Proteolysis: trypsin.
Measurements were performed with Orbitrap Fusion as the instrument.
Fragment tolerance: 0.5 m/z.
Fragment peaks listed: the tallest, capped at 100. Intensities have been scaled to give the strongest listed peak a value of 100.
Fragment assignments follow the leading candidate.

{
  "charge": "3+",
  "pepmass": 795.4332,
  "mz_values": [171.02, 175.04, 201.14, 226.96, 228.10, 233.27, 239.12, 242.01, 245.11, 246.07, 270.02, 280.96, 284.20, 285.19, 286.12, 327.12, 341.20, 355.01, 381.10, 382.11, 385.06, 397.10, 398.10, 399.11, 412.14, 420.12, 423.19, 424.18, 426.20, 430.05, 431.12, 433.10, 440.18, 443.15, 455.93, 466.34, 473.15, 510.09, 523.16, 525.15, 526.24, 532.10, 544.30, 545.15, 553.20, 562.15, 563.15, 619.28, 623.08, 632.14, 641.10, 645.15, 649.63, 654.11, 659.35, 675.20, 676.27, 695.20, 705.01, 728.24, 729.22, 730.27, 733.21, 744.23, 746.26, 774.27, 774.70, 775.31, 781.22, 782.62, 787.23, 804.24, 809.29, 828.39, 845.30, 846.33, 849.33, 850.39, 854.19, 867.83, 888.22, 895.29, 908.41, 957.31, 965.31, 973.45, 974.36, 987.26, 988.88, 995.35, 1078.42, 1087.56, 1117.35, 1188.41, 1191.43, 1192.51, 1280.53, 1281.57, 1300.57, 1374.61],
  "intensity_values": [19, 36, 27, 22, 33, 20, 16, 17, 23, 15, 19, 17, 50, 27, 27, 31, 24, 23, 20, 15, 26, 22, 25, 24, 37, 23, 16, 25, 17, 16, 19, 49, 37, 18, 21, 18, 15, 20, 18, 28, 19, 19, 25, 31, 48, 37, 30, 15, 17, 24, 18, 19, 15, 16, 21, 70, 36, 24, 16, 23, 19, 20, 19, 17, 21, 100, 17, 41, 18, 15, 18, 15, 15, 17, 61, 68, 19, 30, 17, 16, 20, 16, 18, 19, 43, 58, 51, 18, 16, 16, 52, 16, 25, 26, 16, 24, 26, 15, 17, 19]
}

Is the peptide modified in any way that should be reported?
Yes, specifically oxidation on M8.

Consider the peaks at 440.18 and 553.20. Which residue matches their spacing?
Subtraction gives 113.02, which matches the residue mass of leucine or isoleucine (L/I) (113.08).

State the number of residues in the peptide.
Residue count: 23.

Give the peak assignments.
175.04 = y1 +R, 433.10 = y4 +NGS, 562.15 = y5 +E, 675.20 = y6 +L, 774.27 = y7 +V, 845.30 = y8 +A, 973.45 = y9 +Q, 1300.57 = y12 +LTL, 867.83 = y16++, 270.02 = b3 +VGL, 440.18 = b5 +LG, 553.20 = b6 +L, 545.15 = y5-NH3, 850.39 = b9-H2O, 846.33 = b17-H2O++, 412.14 = a5, 423.19 = y8++ or b5-NH3, 676.27 = y6 M+1

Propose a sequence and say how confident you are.
VGLLGLPM[Oxidation]ASELTLQAVLENGSR
Confidence: 0.99

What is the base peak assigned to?
m/z: 774.27 | Ion: y7 | Description: the last 7 residues (VLENGSR), charge 1+

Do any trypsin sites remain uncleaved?
None were missed.

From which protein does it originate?
Sulfotransferase (Tery_1487, Q115P9), residues 293 to 315.

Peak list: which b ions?
b3, b5 and b6.